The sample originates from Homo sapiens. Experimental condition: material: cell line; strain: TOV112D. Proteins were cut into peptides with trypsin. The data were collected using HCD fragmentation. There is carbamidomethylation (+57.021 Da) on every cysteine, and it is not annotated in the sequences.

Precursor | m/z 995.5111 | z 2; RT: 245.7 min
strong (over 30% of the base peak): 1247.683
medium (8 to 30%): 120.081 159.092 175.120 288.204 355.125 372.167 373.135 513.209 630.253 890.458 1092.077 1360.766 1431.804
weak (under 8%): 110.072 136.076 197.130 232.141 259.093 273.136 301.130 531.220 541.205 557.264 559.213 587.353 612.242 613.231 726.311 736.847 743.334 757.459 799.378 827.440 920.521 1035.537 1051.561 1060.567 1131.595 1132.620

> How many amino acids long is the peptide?
Length: 17 residues.

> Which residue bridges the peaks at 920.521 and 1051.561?
The residue mass of methionine (M) is 131.040, which matches the gap of 131.040.

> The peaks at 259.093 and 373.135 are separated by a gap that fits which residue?
Spacing 114.042 -> asparagine (N), residue mass 114.043.

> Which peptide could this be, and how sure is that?
EENWALPVMYAVALDLR, high, 99%

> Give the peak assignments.
m/z 1247.683: y11
m/z 288.204: y2
m/z 1360.766: y12
m/z 1431.804: y13
m/z 630.253: b5
m/z 373.135: b3
m/z 355.125: b3-H2O
m/z 159.092: W immonium
m/z 372.167: int. NWA
m/z 175.120: y1
m/z 726.311: b6-NH3
m/z 613.231: b5-NH3
m/z 301.130: int. NW
m/z 136.076: Y immonium
m/z 743.334: b6
m/z 541.205: b4-H2O
m/z 612.242: b5-H2O
m/z 1051.561: y9
m/z 259.093: b2
m/z 273.136: int. NW-CO
m/z 920.521: y8
m/z 531.220: a4
m/z 559.213: b4
m/z 197.130: int. PV
m/z 587.353: y5
m/z 757.459: y7
m/z 1132.620: y10-H2O

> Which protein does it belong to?
PCI domain-containing protein 2 (PCID2, Q5JVF3), residues 100 to 116.